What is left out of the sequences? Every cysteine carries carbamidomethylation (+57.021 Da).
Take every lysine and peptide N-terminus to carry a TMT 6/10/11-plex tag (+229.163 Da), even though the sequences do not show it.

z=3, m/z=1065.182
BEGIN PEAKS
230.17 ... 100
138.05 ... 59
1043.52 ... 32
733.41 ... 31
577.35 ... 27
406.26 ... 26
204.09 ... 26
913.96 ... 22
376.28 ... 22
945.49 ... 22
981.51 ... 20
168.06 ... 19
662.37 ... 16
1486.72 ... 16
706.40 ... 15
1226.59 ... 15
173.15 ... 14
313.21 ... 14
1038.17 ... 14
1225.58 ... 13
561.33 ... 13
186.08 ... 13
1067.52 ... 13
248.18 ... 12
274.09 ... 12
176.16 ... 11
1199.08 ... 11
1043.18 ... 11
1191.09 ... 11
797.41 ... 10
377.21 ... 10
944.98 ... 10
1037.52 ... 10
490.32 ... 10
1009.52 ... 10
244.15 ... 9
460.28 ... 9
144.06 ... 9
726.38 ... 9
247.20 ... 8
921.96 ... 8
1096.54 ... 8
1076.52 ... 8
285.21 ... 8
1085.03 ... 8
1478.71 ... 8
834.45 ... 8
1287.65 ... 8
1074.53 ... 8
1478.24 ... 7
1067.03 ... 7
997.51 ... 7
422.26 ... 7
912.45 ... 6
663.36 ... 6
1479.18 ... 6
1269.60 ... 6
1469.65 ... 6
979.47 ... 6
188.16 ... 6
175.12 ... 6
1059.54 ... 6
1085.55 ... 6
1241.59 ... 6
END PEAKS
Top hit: M[Oxidation]FTTAP[Oxidation]DQVDKEDEDFQESNK
Confidence: moderate
Explained peaks: {"230.17": "tag ion", "376.28": "y1", "377.21": "b1", "460.28": "b2-CH4SO", "490.32": "y2", "561.33": "b3-CH4SO", "577.35": "y3", "662.37": "b4-CH4SO", "706.40": "y4", "726.38": "b4", "733.41": "b5-CH4SO", "797.41": "b5", "834.45": "y5", "913.96": "y11^2", "981.51": "y6", "1076.52": "y14-NH3^2", "1085.03": "y14^2", "1096.54": "y7", "1199.08": "y16^2", "1225.58": "y8", "1226.59": "y8 13C", "1469.65": "y10"}

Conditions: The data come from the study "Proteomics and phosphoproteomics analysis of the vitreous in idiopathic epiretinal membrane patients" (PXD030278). Taxon: Homo sapiens. Sample conditions: material: vitreous humor. Enzymatic digestion was performed using trypsin. Precursors were fragmented using HCD; instrument: Orbitrap Exploris 480.